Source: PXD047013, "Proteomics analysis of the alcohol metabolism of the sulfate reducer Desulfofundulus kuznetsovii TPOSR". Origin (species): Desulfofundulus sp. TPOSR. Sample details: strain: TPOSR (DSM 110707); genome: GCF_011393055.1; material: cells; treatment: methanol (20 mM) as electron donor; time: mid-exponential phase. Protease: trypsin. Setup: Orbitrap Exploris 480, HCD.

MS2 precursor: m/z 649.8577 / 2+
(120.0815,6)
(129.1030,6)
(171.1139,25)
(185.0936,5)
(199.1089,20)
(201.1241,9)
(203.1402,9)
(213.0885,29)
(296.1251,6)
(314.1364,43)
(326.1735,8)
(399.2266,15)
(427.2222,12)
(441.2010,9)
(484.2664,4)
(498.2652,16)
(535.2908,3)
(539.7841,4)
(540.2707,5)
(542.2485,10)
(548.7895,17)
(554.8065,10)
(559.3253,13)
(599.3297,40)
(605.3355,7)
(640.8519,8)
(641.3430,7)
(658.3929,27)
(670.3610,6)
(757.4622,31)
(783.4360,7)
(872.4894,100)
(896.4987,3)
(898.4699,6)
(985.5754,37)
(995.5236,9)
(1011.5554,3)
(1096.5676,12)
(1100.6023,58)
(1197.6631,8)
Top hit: TPDIDVVRAELA
Reliability: very strong
Elemental formula: C56H95N15O20; Monoisotopic mass: 1297.6878 Da; Bond coverage: 11 of 11; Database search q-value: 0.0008; Peptide ends: one end was not made by the enzyme
Labelled peaks: y8 (872.4894) | y10 (1100.6023) | b3 (314.1364) | y11^2 (599.3297) | y9 (985.5754) | y7 (757.4622) | internal-PD (213.0885) | y6 (658.3929) | a2 (171.1139) | b2 (199.1089) | b10^2 (548.7895) | a4 (399.2266) | y5 (559.3253) | b4 (427.2222) | b10 (1096.5676) | b5 (542.2485) | internal-PDID (441.2010) | y2 (203.1402) | internal-PDI (326.1735) | prec-H2O^2 (640.8519) | y11 (1197.6631) | prec-NH3^2 (641.3430) | b11^2 (605.3355) | b3-H2O (296.1251) | internal-PD-CO (185.0936) | b10-NH3^2 (540.2707) | b9^2 (484.2664) | b10-H2O^2 (539.7841) | b8 (896.4987)